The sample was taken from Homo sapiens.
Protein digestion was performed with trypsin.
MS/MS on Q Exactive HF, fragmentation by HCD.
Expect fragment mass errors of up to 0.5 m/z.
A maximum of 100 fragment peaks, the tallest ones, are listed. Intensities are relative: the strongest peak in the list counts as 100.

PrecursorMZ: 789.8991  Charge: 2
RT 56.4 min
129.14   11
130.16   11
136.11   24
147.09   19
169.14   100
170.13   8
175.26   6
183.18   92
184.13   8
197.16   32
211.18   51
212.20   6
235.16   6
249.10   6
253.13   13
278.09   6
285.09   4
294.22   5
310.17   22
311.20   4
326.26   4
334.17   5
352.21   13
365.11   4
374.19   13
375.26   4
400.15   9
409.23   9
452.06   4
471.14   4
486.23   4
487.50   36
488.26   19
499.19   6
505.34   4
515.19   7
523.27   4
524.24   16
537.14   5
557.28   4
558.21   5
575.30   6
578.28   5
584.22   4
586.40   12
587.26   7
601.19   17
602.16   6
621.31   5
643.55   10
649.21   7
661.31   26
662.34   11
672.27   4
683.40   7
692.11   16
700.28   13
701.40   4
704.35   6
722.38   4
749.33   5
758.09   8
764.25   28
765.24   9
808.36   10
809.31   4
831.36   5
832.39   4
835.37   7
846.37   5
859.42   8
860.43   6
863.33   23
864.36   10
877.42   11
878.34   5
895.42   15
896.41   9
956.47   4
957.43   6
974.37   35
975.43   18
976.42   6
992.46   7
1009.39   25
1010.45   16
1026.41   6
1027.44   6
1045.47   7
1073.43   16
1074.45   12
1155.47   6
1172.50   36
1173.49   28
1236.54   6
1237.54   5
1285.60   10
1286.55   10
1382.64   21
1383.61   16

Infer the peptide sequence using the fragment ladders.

Precursor m/z = 789.8991, charge = 2+, neutral mass = 1577.784 Da.

From the C-terminus, the y series, with water plus one proton (19.018) as its origin:
y1 147.09: +128.07 = K/Q
y2 310.17: +163.08 = Y
y3 409.23: +99.06 = V
y4 524.24: +115.01 = D
y5 661.31: +137.07 = H
y6 808.36: +147.05 = F
y7 895.42: +87.06 = S
y8 1009.39: +113.97 = N
y9 1172.50: +163.11 = Y
y10 1285.60: +113.10 = L/I
y11 1382.64: +97.04 = P
End of the y ladder to MH+: 196.15 = a mass that would fit P + V

b-ion ladder, read starting at the N-terminus, from a single proton (1.007):
b2 197.16: +196.15 = a mass that would fit P + V
b3 294.22: +97.06 = P

Putting the steps together: <196.15>PLYNSFHDVY(K/Q). This is not a full sequence. Each L may be isoleucine.

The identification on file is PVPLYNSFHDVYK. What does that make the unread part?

The gap of 196.15 is PV, calculated 196.121.
Calculated mass 1577.788 Da; observed 1577.784 Da.

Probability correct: 99%
Peak annotations:
a2	169.14
y9	1172.50
b2	197.16
y9 iso1	1173.49
y5	661.31
y8	1009.39
immonium Y	136.11
y2	310.17
y11	1382.64
y1	147.09
y4	524.24
y11 iso1	1383.61
y8 iso1	1010.45
y11 2+	692.11
y7	895.42
y7-H2O	877.42
y1-H2O	129.14
y5 iso1	662.34
y6	808.36
y10 2+	643.55
y10	1285.60
y10 iso1	1286.55
y3	409.23
y7 iso1	896.41
y8-NH3	992.46
y9-NH3	1155.47
b3	294.22
y8 2+	505.34
y6 iso1	809.31